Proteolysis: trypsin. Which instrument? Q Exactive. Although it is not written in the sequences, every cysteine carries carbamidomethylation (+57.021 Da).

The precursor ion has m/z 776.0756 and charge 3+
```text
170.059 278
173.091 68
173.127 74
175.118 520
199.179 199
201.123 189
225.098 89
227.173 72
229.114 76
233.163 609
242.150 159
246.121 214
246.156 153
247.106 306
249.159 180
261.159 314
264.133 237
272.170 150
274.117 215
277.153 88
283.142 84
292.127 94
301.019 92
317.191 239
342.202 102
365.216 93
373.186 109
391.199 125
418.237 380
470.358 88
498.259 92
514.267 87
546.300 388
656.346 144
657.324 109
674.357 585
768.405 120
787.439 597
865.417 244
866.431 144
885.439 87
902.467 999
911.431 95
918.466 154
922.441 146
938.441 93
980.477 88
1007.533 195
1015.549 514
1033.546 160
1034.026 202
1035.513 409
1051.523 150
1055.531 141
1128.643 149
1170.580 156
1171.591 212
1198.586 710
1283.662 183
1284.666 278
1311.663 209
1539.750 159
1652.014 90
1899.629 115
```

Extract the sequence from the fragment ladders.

Precursor at m/z 776.0756 and 3+, hence neutral mass 2325.205 Da.

y series from the C-terminal end, starting value H2O + H+ (19.018):
y1 175.118: +156.100 = R
y2 246.156: +71.038 = A
y3 317.191: +71.035 = A
y4 418.237: +101.046 = T
y5 546.300: +128.063 = Q
y6 674.357: +128.057 = Q
y7 787.439: +113.082 = L/I
y8 902.467: +115.028 = D
y9 1015.549: +113.082 = L/I
y10 1128.643: +113.094 = L/I
Final y -> MH+: 1197.57 = a stretch that the mass alone does not identify

b ladder as read from the N-terminus, with a proton (1.007) as the base:
b2 261.159: +260.152 = a gap that may be F + L/I (this step gives no order)
b? 865.417: +604.258 = a stretch that the mass alone does not identify
b? 922.441: +57.024 = G
b? 1035.513: +113.072 = L/I
b? 1198.586: +163.073 = Y
b? 1311.663: +113.077 = L/I

Sequence with mass gaps: [260.152][604.258]GLYLLDLQQTAAR. Each L may be isoleucine.

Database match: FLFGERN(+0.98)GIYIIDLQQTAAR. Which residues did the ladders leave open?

260.152: FL, 260.152 by calculation
604.258: FGERN(+0.98), 604.261 by calculation
Whole peptide: calculated 2325.212 Da, measured 2325.205.

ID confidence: high, 95%
Annotated peaks: y1 (175.12) | y2 (246.16) | y3 (317.19) | y4 (418.24) | y5 (546.30) | y6 (674.36) | y7 (787.44) | y8 (902.47) | y9 (1015.55) | y10 (1128.64) | y18(2+) (1033.55) | b2 (261.16) | b7 (865.42) | b8 (922.44) | b9 (1035.51) | b10 (1198.59) | b11 (1311.66) | b11(2+) (656.35) | y6-17 (657.32) | y8-17 (885.44) | a2 (233.16) | a9 (1007.53) | TA internal (173.09) | II-28 internal (199.18) | II internal (227.17) | LQ internal (242.15) | IY-28 internal (249.16) | IY internal (277.15) | IID internal (342.20)